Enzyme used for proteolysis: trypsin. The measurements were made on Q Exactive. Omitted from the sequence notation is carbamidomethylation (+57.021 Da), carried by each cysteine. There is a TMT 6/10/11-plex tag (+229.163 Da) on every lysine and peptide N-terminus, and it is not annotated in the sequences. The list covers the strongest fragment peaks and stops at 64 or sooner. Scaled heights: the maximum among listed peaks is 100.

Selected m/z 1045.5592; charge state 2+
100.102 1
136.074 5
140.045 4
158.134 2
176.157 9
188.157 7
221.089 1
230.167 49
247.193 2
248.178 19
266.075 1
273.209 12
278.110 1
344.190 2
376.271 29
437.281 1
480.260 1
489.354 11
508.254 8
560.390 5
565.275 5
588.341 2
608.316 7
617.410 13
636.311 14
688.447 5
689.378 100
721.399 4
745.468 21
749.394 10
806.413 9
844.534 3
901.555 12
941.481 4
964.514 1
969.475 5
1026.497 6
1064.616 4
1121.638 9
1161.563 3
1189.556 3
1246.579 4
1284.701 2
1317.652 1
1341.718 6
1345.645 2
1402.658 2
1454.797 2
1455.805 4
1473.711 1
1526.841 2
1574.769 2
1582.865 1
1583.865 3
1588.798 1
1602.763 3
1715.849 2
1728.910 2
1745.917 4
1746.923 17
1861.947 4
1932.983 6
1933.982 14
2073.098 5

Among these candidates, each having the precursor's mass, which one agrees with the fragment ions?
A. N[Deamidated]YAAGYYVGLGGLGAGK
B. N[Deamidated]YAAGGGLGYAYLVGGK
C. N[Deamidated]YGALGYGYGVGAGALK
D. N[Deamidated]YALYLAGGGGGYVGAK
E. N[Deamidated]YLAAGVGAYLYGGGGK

The answer is N[Deamidated]YGALGYGYGVGAGALK, option C. The b and y ions that match come to 6 for A, 4 for B, 27 for C, 4 for D and 4 for E.

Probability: 98%
Labelled peaks:
136.074  Imm-Y
221.089  int(YG)
230.167  cleaved tag
278.110  int(GYG)
376.271  y1
480.260  a2
489.354  y2
508.254  b2
560.390  y3
565.275  b3
608.316  a4
617.410  y4
636.311  b4
688.447  y5
721.399  a5
745.468  y6
749.394  b5
806.413  b6
844.534  y7
901.555  y8
941.481  a7
969.475  b7
1026.497  b8
1064.616  y9
1121.638  y10
1161.563  a9
1189.556  b9
1246.579  b10
1284.701  y11
1317.652  a11
1341.718  y12
1345.645  b11
1402.658  b12
1454.797  y13
1473.711  b13
1582.865  y15
1745.917  y16